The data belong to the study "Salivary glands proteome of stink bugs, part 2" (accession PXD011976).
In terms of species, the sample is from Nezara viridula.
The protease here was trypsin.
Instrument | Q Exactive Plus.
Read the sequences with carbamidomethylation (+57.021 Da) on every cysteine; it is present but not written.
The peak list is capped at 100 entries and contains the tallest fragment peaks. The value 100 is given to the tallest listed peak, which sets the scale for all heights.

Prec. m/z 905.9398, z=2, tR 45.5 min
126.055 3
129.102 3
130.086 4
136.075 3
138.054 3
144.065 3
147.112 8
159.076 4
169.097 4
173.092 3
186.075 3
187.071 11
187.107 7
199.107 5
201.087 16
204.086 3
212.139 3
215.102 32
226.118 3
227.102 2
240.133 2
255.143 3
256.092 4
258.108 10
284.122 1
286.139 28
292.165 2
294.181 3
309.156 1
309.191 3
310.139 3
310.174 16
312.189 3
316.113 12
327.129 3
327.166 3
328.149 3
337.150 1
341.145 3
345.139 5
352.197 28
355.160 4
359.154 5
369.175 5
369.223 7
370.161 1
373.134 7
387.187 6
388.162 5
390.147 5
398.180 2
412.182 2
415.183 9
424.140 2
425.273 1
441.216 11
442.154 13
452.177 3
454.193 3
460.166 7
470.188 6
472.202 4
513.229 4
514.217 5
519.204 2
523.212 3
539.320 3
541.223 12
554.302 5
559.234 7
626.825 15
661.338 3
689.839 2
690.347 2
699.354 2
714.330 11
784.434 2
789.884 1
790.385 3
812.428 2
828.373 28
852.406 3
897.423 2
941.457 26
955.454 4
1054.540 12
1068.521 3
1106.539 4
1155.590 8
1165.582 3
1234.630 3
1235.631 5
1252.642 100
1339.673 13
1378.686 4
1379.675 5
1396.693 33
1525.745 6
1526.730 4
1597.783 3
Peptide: VDAEGSPTLLNCLMYK (prob. 99%)
Modified residues: only the fixed ones
Molecular formula: C78H127N19O26S2
Theoretical neutral mass: 1809.8641 Da
Intensity explained: 74%
Bonds covered: 14 of 15
From protein: dolichyl-diphosphooligosaccharide--protein glycotransferase (NEZAVI_LOCUS9864, A0A9P0MS63)
Position in protein: 645-660
Taxon: Nezara viridula
Neutral mass: 1809.865 Da
Residues whose order the peaks leave open: V1-D2
Matched peaks:
129.102 → y1-H2O+
130.086 → y1-NH3+
136.075 → imm Y
147.112 → y1+
159.076 → internal-DA-CO
173.092 → internal-AE-CO
187.071 → internal-DA
187.107 → a2+
199.107 → internal-PT
201.087 → internal-AE
215.102 → b2+
258.108 → internal-AEG
286.139 → b3+
292.165 → y2-H2O+
294.181 → internal-PTL-H2O
310.174 → y2+
312.189 → internal-PTL
316.113 → internal-DAE
345.139 → internal-AEGS
373.134 → internal-DAEG
387.187 → a4+
388.162 → internal-LNC
415.183 → b4+
425.273 → internal-PTLL
441.216 → y3+
454.193 → b5-H2O+
472.202 → b5+
519.204 → internal-NCLM
539.320 → internal-PTLLN
541.223 → b6-H2O+
554.302 → y4+
559.234 → b6+
626.825 → y10++
661.338 → y11-H2O++
689.839 → y12-H2O++
690.347 → y12-H2O++ iso1
714.330 → y5+
789.884 → y14-H2O++
790.385 → y14-H2O++ iso1
828.373 → y6+
852.406 → b9-H2O+
897.423 → p-NH3++
941.457 → y7+
1054.540 → y8+
1155.590 → y9+
1234.630 → y10-H2O+
1235.631 → y10-H2O+ iso1
1252.642 → y10+
1339.673 → y11+
1378.686 → y12-H2O+
1379.675 → y12-NH3+
1396.693 → y12+
1525.745 → y13+